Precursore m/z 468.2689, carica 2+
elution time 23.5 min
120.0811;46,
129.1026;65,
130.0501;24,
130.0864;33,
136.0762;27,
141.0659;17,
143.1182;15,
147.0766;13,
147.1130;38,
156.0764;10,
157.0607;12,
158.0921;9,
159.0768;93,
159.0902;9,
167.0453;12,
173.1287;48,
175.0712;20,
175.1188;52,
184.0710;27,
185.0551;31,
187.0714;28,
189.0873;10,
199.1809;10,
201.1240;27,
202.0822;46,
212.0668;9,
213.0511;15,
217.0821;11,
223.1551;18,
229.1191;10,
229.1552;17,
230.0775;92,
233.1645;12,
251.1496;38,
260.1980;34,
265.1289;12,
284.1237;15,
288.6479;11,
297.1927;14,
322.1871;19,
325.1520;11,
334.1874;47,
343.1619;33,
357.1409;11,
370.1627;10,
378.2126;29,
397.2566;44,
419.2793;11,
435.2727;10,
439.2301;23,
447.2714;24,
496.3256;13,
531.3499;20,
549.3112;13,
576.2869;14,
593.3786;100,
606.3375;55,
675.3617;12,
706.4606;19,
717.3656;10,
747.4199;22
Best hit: NDLPVHLK (secure, 99%)
Formula: C42H70N12O12
Intensity explained: 40%
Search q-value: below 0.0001
Source protein: Cytochrome c oxidase subunit 7A1, mitochondrial (Cox7a1, P56392)
Location: 37-44
Measured neutral mass: 934.523 Da
Peptide ends: one end was not made by the enzyme
Residues the ladder does not order: N1-D2
Interpreted peaks: 129.1026 y1-H2O+, 130.0864 y1-NH3+, 147.1130 y1+, 202.0822 a2+, 212.0668 b2-H2O+, 213.0511 b2-NH3+, 230.0775 b2+, 260.1980 y2+, 297.1927 y5++, 325.1520 b3-H2O+, 334.1874 int PVH, 343.1619 b3+, 397.2566 y3+, 447.2714 int LPVH, 496.3256 y4+, 593.3786 y5+, 706.4606 y6+

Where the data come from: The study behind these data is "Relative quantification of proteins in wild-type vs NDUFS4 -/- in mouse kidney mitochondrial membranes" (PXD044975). Biological source: Mus musculus. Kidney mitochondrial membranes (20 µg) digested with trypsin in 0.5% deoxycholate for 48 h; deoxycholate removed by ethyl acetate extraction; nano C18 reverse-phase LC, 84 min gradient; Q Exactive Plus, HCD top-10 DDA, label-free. The sample: material: kidney mitochondrial membranes; genotype: Ndufs4 knockout (-/-); health: Leigh syndrome model; time: age 4-5 weeks. The protein sample was treated with trypsin for digestion. Frag. method: HCD.